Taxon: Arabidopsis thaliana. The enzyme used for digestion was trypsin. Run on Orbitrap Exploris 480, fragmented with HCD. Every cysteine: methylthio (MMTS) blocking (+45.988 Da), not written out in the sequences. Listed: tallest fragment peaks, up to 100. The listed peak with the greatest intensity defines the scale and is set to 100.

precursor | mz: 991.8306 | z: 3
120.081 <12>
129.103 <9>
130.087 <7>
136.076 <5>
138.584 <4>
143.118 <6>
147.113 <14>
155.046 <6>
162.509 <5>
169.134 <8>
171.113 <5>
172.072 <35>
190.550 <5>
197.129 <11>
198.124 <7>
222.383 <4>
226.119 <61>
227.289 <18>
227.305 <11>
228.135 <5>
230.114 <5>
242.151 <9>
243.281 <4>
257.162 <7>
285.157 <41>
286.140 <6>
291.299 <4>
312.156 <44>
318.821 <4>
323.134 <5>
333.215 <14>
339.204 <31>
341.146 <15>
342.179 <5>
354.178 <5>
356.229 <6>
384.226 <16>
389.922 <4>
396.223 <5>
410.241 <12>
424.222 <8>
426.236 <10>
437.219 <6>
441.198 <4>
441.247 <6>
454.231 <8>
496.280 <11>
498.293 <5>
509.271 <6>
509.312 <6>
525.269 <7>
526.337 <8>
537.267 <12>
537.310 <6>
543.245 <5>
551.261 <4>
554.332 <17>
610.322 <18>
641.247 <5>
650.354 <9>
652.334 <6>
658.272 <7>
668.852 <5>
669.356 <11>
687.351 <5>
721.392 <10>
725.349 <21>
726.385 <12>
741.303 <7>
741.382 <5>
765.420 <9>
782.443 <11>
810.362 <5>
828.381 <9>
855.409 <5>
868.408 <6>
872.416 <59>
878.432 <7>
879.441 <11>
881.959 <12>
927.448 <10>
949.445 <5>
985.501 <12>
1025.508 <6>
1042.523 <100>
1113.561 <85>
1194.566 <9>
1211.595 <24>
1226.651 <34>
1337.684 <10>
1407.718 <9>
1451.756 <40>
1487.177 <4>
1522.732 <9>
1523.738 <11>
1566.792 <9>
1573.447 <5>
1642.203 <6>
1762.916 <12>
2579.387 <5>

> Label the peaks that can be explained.
y(1) +K 147.113 | y(3) +SV 333.215 | y(4) +Y 496.280 | y(5) +N 610.322 | y(6) +D 725.349 | y(7) +F 872.416 | y(8) +I 985.501 | y(9) +G 1042.523 | y(10) +A 1113.561 | y(11) +L 1226.651 | y(13) +PQ 1451.756 | y(13)^2 726.385 | y(14) +D 1566.792 | y(16) +PV 1762.916 | y(16)^2 881.959 | b(2) +GN 172.072 | b(3) +I 285.157 | b(4) +V 384.226 | b(5) +G 441.247 | b(6) +L 554.332 | b(7) +D 669.356 | b(8) +L 782.443 | b(12) 1211.595 | b(14) +PV 1407.718 | b(15) +D 1522.732 | y(1)-H2O 129.103 | y(1)-NH3 130.087 | y(12)-NH3 1337.684 | y(12)-H2O^2 668.852 | b(2)-NH3 155.046 | b(5)-NH3 424.222 | b(6)-NH3 537.310 | b(7)-NH3 652.334 | b(8)-NH3 765.420 | b(12)-NH3 1194.566 | a(3) 257.162 | a(4) 356.229 | a(6) 526.337 | int(GL-CO) 143.118 | int(PV-CO) 169.134 | int(GL) 171.113 | int(PV) 197.129 | int(PQ-CO) 198.124 | int(PQ) 226.119 | int(NI) 228.135 | int(LQ) 242.151 | int(GLD) 286.140 | int(PVD) 312.156 | int(PQL) 339.204 | int(DPQ) 341.146 | int(PQLA) 410.241 | int(EPVD) 441.198 | int(DPQL) 454.231 | int(PVDPQ) 537.267 | int(PVDPQL) 650.354 | imm. F 120.081 | imm. Y 136.076 | b(15)+i 1523.738

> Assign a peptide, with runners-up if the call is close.
GNIVGLDLQDGEPVDPQLAGIFDNYSVK
Confidence in the match: 99%